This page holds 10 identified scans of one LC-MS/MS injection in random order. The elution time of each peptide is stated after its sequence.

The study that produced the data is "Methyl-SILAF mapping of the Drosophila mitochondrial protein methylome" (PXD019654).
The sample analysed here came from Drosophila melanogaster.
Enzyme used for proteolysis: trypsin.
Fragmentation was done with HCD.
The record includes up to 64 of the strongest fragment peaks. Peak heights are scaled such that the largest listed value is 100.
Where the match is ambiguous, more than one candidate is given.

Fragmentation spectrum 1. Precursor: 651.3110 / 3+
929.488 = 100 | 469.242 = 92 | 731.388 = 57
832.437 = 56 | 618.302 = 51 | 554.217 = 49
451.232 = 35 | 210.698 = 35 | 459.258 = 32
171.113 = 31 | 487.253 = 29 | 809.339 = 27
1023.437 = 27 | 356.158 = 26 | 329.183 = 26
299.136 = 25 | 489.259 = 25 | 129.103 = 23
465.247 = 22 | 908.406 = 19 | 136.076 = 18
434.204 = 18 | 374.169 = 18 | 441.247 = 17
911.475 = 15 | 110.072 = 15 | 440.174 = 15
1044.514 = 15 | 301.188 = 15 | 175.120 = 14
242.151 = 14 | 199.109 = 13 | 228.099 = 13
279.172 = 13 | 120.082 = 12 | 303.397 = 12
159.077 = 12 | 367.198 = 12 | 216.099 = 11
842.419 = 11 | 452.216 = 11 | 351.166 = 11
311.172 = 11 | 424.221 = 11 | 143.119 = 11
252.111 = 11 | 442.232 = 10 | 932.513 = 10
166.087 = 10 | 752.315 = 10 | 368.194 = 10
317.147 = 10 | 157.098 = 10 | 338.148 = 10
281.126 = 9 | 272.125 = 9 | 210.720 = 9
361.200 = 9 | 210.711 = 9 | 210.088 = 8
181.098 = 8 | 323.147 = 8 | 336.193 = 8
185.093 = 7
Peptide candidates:
1. AC(cam)AHNPTGVDPTLEQWR, 99%
Fragment matches: immonium H (110.072); internal GV-28 (129.103); internal GV (157.098); internal TG (159.077); internal PT-28 (171.113); y1 (175.120); internal PT-18 (181.098); internal PT (199.109); internal HN (252.111); internal GVD (272.125); internal AHN (323.147); y2 (361.200); b4 (440.174); y7(2+) (465.247); y3 (489.259); b5 (554.217); y4 (618.302); y5 (731.388); b7 (752.315); b8 (809.339); y6 (832.437); b9 (908.406); y7-18 (911.475); y7 (929.488); b10 (1023.437); y8 (1044.514)
RT: 89.8 min

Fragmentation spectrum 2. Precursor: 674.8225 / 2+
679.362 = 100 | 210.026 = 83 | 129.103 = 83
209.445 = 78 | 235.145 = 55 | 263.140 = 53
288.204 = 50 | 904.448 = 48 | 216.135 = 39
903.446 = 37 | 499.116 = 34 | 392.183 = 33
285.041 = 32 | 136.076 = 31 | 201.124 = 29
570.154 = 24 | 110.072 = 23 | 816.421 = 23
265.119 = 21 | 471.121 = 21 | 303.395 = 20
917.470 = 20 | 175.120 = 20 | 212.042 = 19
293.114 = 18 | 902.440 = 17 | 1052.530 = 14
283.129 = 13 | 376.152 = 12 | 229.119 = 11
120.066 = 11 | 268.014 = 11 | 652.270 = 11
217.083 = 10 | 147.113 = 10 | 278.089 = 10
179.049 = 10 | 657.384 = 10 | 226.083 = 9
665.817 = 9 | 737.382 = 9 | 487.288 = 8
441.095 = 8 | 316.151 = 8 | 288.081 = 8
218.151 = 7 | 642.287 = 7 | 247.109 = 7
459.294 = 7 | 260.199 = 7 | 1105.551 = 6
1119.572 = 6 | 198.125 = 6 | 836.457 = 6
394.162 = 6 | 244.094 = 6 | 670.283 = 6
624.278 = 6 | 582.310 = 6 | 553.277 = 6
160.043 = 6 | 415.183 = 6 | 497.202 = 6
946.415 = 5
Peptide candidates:
1. ENSTTHPYIMR, 99%
Fragment matches: immonium H (110.072); immonium Y (136.076); y1 (175.120); b2-18 (226.083); b2 (244.094); y9(2+) (553.277); y4 (582.310); a6 (642.287); b6-18 (652.270); precursor-18(2+) (665.817); b6 (670.283); y5 (679.362); y6 (816.421); y7 (917.470); y9 (1105.551)
RT: 59.4 min

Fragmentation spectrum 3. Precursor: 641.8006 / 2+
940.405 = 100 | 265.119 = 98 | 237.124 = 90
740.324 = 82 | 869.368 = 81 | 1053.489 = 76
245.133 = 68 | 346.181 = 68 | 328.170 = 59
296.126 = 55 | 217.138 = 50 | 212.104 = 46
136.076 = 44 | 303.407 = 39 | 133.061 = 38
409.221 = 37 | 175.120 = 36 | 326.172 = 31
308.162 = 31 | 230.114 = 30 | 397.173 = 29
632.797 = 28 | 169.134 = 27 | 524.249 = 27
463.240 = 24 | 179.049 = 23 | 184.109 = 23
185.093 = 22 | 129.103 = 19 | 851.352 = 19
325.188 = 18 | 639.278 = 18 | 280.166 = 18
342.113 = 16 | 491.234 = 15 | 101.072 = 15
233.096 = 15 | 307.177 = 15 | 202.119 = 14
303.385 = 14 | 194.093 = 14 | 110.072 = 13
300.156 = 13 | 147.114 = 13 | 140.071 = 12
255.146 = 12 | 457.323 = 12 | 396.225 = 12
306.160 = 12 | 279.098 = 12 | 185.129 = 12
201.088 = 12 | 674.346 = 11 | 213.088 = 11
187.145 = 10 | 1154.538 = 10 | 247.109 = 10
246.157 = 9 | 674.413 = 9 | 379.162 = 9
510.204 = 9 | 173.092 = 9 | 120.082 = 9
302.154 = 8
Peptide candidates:
1. QTLAETDDYAR, 99%
Fragment matches: a1 (101.072); immonium Y (136.076); internal AE-28 (173.092); y1 (175.120); internal LA (185.129); internal AE (201.088); a2 (202.119); b2-18 (212.104); b2-17 (213.088); b2 (230.114); y2 (246.157); internal DY (279.098); b3-18 (325.188); b3-17 (326.172); b4-18 (396.225); y3 (409.221); y4 (524.249); precursor-18(2+) (632.797); y5 (639.278); y6 (740.324); y7-18 (851.352); y7 (869.368); y8 (940.405); y9 (1053.489); y10 (1154.538)
RT: 62.4 min

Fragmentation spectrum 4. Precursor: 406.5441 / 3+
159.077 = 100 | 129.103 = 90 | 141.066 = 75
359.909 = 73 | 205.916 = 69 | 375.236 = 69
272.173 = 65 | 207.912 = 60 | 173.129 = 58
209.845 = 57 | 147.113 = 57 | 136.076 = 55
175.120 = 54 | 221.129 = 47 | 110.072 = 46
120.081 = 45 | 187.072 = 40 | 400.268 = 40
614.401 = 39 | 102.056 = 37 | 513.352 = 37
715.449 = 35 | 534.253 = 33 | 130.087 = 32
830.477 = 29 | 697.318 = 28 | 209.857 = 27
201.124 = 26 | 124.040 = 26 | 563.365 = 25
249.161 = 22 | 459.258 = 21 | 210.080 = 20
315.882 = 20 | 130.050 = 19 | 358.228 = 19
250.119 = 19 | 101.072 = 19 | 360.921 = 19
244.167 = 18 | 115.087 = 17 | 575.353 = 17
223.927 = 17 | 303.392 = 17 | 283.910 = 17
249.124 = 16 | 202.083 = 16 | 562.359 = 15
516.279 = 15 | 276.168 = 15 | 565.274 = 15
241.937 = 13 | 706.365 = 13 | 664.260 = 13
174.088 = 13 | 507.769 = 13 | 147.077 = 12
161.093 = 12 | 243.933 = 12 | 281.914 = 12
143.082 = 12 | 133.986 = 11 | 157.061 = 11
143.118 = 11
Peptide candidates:
1. GENSDTTLKPR, 99%
Fragment matches: immonium E (102.056); a2 (159.077); y1 (175.120); b2 (187.072); y2 (272.173); y6(2+) (358.228); y3 (400.268); y8(2+) (459.258); y9-17(2+) (507.769); y4 (513.352); y9(2+) (516.279); y5 (614.401); y6 (715.449); y7 (830.477)
RT: 42.5 min

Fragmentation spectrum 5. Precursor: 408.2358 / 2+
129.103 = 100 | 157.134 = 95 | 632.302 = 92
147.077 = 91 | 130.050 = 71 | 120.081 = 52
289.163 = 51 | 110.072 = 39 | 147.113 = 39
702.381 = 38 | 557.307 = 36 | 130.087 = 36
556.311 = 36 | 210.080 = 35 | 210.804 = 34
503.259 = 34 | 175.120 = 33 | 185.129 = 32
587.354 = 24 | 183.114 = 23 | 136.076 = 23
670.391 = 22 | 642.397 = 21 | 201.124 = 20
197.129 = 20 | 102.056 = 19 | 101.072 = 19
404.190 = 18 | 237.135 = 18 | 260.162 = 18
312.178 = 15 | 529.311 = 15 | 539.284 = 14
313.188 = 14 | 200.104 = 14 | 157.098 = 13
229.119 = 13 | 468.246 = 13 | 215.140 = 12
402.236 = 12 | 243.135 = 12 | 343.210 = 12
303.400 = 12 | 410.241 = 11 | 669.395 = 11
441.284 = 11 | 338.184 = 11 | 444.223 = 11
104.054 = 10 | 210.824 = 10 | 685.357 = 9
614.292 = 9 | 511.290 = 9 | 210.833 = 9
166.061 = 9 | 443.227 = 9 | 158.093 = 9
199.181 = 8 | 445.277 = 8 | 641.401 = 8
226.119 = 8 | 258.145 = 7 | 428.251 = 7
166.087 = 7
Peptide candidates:
1. LDKAQLQ, 98%
Fragment matches: immonium Q (101.072); y1-17 (130.050); y1 (147.077); a2 (201.124); b2 (229.119); y2-17 (243.135); y2 (260.162); internal AQL (313.188); b4-18 (410.241); b4 (428.251); internal KAQL (441.284); internal DKAQ (443.227); b5-17 (539.284); b5 (556.311); y5 (587.354); a6 (641.401); b6 (669.395); y6-17 (685.357); y6 (702.381)
RT: 49.0 min

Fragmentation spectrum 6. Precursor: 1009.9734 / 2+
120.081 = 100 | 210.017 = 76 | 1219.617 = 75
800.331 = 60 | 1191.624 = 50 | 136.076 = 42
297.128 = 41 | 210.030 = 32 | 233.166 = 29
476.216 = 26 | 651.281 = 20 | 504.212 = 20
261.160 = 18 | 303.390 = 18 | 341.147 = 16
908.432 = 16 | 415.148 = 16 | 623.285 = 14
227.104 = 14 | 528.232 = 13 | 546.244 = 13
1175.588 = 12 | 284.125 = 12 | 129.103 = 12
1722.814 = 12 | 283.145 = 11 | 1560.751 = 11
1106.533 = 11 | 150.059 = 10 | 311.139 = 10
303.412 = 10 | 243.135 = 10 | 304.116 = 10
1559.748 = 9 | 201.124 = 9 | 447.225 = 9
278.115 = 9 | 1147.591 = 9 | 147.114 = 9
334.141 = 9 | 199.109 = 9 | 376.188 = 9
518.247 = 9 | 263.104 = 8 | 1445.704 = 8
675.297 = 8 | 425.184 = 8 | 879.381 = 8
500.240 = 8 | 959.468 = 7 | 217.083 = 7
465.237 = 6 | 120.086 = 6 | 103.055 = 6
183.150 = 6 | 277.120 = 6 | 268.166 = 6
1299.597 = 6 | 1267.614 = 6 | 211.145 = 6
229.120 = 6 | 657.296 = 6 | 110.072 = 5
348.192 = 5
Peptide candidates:
1. FLSESGMRPTIPEGGYFM, 99%
Fragment matches: immonium F (120.081); immonium Y (136.076); y1 (150.059); internal IP-28 (183.150); internal PT (199.109); internal LS (201.124); internal IP (211.145); internal SE (217.083); internal PE (227.104); a2 (233.166); b2 (261.160); internal GGY (278.115); internal YF-28 (283.145); internal PEG (284.125); y2 (297.128); internal SES (304.116); internal YF (311.139); internal PEGG (341.147); b3 (348.192); internal GGYF (425.184); internal PEGGY (504.212); internal PEGGYF (651.281); y7 (800.331); b8 (908.432); b10 (1106.533); a11 (1191.624); b11 (1219.617); y11 (1267.614); b13 (1445.704); b15 (1559.748); b15 isotope (1560.751); b16 (1722.814)
RT: 127.9 min

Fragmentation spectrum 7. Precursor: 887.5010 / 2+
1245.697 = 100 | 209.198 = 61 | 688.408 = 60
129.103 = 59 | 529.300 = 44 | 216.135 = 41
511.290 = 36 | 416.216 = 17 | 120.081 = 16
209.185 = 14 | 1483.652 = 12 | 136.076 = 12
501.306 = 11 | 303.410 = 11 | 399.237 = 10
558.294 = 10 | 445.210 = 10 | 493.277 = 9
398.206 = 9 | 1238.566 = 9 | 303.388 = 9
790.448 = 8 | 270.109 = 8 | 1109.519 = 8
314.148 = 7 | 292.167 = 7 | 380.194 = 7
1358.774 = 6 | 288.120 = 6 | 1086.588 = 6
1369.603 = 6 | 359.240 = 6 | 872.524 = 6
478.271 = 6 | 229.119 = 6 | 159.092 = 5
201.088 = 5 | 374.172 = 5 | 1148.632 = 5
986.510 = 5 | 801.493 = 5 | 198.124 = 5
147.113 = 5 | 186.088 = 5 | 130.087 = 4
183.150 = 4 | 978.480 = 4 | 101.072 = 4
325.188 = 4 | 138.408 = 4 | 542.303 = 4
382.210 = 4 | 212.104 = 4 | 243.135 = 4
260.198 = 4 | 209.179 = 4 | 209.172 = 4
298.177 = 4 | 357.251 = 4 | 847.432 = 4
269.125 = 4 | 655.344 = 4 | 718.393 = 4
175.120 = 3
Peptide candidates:
1. EASKIPFEAIPISMLK, 99%
Fragment matches: immonium F (120.081); y1-18 (129.103); y1-17 (130.087); y1 (147.113); internal SK-18 (198.124); b2 (201.088); internal SK (216.135); y2 (260.198); b3-18 (270.109); b3 (288.120); internal PIS (298.177); internal PFE (374.172); b4-18 (398.206); b4 (416.216); internal PFEA (445.210); y4 (478.271); a5 (501.306); b5-18 (511.290); b5 (529.300); internal PISML (542.303); internal PFEAI (558.294); internal PFEAIP (655.344); y6 (688.408); y7 (801.493); y8 (872.524); b10 (1086.588); y10 (1148.632); y11 (1245.697); y12 (1358.774)
RT: 131.3 min

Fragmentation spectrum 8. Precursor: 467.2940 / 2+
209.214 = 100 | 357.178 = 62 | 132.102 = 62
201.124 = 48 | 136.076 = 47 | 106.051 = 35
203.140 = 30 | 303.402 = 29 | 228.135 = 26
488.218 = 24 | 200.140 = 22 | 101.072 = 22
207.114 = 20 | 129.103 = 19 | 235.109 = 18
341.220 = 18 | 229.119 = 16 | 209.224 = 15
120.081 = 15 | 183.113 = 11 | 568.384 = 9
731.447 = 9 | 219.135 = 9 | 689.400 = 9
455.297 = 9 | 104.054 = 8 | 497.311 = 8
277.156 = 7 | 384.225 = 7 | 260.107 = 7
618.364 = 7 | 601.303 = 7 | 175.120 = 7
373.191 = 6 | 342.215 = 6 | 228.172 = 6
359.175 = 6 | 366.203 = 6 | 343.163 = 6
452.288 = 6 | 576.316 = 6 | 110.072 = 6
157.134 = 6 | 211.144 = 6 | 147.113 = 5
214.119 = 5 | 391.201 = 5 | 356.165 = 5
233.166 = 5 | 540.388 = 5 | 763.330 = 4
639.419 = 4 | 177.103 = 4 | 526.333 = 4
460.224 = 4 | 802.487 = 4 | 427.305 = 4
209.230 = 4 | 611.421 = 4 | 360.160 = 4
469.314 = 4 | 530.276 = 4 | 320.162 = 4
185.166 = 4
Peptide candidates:
1. VKNLIYAL, 99%
Fragment matches: y1 (132.102); immonium Y (136.076); y2 (203.140); b2-17 (211.144); b2 (228.172); internal NLI (341.220); b3 (342.215); y3 (366.203); a4 (427.305); b4 (455.297); internal KNLI (469.314); a5 (540.388); b5 (568.384); b6 (731.447); b7 (802.487)
RT: 109.9 min

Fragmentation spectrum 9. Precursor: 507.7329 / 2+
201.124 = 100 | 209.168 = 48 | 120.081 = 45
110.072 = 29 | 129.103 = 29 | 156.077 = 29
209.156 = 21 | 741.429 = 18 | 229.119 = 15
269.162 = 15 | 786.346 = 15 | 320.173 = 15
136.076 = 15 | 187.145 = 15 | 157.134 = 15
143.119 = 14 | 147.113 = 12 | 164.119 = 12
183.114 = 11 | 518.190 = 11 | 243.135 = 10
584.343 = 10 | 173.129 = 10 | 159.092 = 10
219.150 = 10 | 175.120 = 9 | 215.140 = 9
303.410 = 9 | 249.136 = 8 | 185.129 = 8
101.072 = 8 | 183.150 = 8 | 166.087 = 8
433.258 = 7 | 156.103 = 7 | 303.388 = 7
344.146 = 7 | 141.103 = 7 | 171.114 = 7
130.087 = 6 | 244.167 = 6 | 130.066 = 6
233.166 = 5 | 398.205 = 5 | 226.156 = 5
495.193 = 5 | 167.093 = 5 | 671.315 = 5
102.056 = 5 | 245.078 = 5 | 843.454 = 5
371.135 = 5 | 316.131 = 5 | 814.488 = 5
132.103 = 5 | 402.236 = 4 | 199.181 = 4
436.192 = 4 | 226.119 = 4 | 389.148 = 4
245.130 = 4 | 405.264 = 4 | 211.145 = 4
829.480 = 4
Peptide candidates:
1. DIDSWEIH, 95%
Fragment matches: immonium E (102.056); immonium H (110.072); y1 (156.077); immonium W (159.092); a2 (201.124); b2 (229.119); y2 (269.162); b3 (344.146); internal DSW-18 (371.135); internal DSW (389.148); y3 (398.205); internal DSWE (518.190); y5 (671.315); y6 (786.346)
RT: 95.5 min

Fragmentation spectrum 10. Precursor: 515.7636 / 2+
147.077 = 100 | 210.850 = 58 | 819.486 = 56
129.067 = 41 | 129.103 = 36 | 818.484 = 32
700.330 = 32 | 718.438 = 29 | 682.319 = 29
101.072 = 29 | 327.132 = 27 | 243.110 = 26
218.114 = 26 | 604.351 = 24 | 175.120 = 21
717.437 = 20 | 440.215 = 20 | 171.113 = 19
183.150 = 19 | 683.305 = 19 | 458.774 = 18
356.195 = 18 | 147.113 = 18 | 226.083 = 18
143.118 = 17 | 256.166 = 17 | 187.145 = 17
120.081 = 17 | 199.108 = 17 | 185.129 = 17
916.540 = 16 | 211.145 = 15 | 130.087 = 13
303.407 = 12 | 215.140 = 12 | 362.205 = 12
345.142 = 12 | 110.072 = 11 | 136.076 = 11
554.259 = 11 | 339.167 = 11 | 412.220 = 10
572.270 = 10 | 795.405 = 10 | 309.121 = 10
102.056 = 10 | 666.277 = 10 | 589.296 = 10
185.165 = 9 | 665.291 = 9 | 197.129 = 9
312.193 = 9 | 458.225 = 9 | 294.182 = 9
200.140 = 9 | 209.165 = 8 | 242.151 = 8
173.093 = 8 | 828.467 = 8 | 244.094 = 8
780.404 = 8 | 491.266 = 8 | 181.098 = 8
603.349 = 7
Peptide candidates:
1. ENTLNQLAGA, 99%
Fragment matches: immonium Q (101.072); a1 (102.056); y2-18 (129.067); y2 (147.077); y3 (218.114); b2-18 (226.083); internal LAG (242.151); b2 (244.094); b3-18 (327.132); b3 (345.142); internal LNQ (356.195); b4-18 (440.215); b4 (458.225); b5-18 (554.259); b5 (572.270); b6-18 (682.319); b6-17 (683.305); b6 (700.330); b7-18 (795.405)
RT: 85.7 min